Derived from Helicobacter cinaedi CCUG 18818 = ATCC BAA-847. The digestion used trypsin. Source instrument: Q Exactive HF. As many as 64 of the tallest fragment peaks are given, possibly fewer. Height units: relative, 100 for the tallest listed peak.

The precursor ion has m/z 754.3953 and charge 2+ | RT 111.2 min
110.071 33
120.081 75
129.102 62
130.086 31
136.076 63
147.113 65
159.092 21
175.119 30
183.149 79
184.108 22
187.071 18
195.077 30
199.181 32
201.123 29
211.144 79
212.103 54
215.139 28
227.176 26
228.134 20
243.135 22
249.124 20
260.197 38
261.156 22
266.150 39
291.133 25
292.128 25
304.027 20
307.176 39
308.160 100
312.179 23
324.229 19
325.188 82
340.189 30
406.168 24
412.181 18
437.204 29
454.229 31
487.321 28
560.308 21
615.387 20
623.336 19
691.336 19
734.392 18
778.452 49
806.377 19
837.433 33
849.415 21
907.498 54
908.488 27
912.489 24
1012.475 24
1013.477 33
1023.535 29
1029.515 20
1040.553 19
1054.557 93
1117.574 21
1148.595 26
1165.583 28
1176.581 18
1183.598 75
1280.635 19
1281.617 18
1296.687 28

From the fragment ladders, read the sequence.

From precursor m/z 754.3953 and charge 2+, the neutral mass comes to 1506.776 Da.

y ions: C-terminus first, starting mass water plus a proton (19.018):
y1 147.113: +128.095 = K
y2 260.197: +113.084 = L/I
y4 487.321: +227.124 = a gap that may be A + R, or L/I + N, or Q + V (this step gives no order)
y5 615.387: +128.066 = Q
y6 778.452: +163.065 = Y
y7 907.498: +129.046 = E
y8 1054.557: +147.059 = F
y9 1183.598: +129.041 = E
y10 1296.687: +113.089 = L/I
The whole peptide (MH+) lies 211.10 above the last y ion, matching a gap that may be N + P (this step gives no order)

The b-ion series, read from the N-terminus, with a start of 1.007 (one proton):
b2 212.103: +211.096 = a gap that may be N + P (this step gives no order)
b3 325.188: +113.085 = L/I
b4 454.229: +129.041 = E

What the steps support is {211.096}LEFEYQ{227.124}LK; they leave the rest open. Leu and Ile weigh the same, so both are written L.

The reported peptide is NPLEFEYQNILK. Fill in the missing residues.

211.096: NP, 211.096 by calculation
227.124: NI, 227.127 by calculation
Its calculated mass is 1506.772 Da, and the precursor gives 1506.776.

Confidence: 99%
Interpreted peaks: 120.081 is F immonium, 129.102 is y_1-H2O, 130.086 is y_1-NH3, 136.076 is Y immonium, 147.113 is y_1, 183.149 is internal-PL-CO, 184.108 is a_2, 195.077 is b_2-NH3, 199.181 is internal-IL-CO, 211.144 is internal-PL, 212.103 is b_2, 215.139 is internal-LE-CO, 227.176 is internal-IL, 228.134 is internal-NI, 243.135 is internal-LE, 260.197 is y_2, 292.128 is internal-YQ, 307.176 is b_3-H2O, 308.160 is b_3-NH3, 325.188 is b_3, 340.189 is internal-PLE, 437.204 is b_4-NH3, 454.229 is b_4, 487.321 is y_4, 615.387 is y_5, 778.452 is y_6, 907.498 is y_7, 1054.557 is y_8, 1165.583 is y_9-H2O, 1183.598 is y_9, 1296.687 is y_10